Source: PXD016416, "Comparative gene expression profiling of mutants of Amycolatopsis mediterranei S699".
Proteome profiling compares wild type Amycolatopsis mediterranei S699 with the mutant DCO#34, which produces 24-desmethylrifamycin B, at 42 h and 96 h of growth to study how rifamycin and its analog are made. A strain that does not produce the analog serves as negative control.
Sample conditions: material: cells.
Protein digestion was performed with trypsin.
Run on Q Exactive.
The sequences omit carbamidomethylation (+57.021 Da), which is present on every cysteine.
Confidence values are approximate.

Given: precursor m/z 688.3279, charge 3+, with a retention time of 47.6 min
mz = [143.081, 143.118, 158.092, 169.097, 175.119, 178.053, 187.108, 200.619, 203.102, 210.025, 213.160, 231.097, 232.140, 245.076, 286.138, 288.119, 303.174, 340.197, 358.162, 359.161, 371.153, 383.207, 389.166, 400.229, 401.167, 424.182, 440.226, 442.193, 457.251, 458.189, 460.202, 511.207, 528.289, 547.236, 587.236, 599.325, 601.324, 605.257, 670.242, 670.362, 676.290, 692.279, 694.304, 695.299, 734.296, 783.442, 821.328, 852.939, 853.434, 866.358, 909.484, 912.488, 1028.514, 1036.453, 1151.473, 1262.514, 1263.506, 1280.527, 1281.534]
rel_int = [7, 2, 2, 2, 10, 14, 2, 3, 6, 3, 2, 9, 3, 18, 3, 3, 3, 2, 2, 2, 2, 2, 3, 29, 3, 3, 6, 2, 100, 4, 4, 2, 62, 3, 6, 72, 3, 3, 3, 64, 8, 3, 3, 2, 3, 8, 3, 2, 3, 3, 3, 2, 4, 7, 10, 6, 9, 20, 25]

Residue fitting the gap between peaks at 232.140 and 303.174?
Gap of 71.034 observed, consistent with residue mass 71.037 for alanine (A).

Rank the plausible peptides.
TEGTASFGDGLDELAAAGPAGR (99%)

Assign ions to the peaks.
143.081 is internal AA | 158.092 is y(1)-17 | 169.097 is internal PA | 175.119 is y(1) | 200.619 is y(4)(2+) | 203.102 is a(2) | 231.097 is b(2) | 232.140 is y(2) | 245.076 is internal DE | 286.138 is internal DGL | 288.119 is b(3) | 303.174 is y(3) | 358.162 is internal LDE | 371.153 is b(4)-18 | 383.207 is y(4)-17 | 389.166 is b(4) | 400.229 is y(4) | 401.167 is internal DGLD | 440.226 is y(5)-17 | 442.193 is b(5)-18 | 457.251 is y(5) | 460.202 is b(5) | 528.289 is y(6) | 547.236 is b(6) | 599.325 is y(7) | 670.362 is y(8) | 676.290 is b(7)-18 | 694.304 is b(7) | 783.442 is y(9) | 866.358 is b(9) | 912.488 is y(10) | 1036.453 is b(11) | 1262.514 is b(13)-18 | 1280.527 is b(13) | 1281.534 is b(13) isotope

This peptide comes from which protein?
Short-chain dehydrogenase/reductase SDR (RAM_10280, A0A9R0NTZ2), residues 180 to 201.

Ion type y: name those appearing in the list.
y1, y2, y3, y4, y5, y6, y7, y8, y9 and y10.